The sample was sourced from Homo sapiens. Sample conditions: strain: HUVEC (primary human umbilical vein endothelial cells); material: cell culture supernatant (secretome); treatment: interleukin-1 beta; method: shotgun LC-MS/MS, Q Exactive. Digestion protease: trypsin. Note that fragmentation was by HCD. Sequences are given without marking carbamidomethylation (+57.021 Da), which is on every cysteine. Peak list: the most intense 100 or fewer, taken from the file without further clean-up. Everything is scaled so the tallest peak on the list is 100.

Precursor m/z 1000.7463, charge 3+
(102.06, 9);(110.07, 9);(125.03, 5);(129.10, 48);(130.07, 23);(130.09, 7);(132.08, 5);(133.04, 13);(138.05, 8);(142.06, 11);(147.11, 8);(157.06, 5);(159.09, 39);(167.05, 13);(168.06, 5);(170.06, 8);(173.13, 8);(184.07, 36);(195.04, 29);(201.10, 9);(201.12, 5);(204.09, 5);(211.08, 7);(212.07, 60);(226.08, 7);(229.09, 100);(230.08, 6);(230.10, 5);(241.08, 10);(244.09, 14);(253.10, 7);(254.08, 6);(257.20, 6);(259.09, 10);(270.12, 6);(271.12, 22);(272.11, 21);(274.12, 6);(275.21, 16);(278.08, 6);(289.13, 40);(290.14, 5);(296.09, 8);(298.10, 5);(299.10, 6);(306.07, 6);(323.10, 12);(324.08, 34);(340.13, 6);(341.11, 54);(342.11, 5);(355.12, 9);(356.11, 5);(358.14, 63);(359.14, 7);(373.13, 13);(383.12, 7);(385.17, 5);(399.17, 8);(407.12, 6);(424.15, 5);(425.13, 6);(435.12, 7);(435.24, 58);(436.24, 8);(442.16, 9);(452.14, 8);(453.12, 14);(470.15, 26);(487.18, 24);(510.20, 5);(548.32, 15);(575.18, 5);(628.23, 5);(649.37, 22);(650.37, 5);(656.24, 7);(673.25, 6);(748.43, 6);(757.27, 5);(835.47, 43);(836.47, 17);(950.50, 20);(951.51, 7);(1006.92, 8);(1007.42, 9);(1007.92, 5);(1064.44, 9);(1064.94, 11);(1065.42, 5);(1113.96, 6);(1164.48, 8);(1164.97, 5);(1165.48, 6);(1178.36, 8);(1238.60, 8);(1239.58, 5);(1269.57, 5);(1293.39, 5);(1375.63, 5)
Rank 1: NNEEWTVDSCTECHCQN(+0.98)SVTICKK (99%)
Modifications: deamidation on N17 | Formula: C119H186N36O47S4 | Matched intensity: 68% | Observed mass: 2999.217 Da | Residues whose order the peaks leave open: S9-C13, C15-Q16
Peak identities:
Imm-E	102.06
Imm-H	110.07
y1-H2O	129.10
y1-NH3	130.09
Imm-C(cam)	133.04
y1	147.11
Imm-W	159.09
int TV-CO	173.13
a2	201.10
int TV	201.12
b2-H2O	211.08
b2-NH3	212.07
int NE-H2O	226.08
b2	229.09
b2 M+1	230.10
int EE-H2O	241.08
int NE	244.09
y2-H2O	257.20
int EE	259.09
int IC	274.12
y2	275.21
int CK	289.13
int CK M+1	290.14
int CH	298.10
b3-H2O	340.13
b3-NH3	341.11
b3-NH3 M+1	342.11
int NEE-H2O	355.12
b3	358.14
b3 M+1	359.14
int NEE	373.13
y3	435.24
y3 M+1	436.24
b4-NH3	470.15
b4	487.18
y4	548.32
y5	649.37
y5 M+1	650.37
b5-NH3	656.24
b5	673.25
y6	748.43
b6-NH3	757.27
y7	835.47
y7 M+1	836.47
y8	950.50
y16^2	1006.92
y16^2 M+1	1007.42
y16^2 M+2	1007.92
y17^2	1064.44
y17^2 M+1	1064.94
y18^2	1113.96
y19^2	1164.48
y10	1238.60
y11	1375.63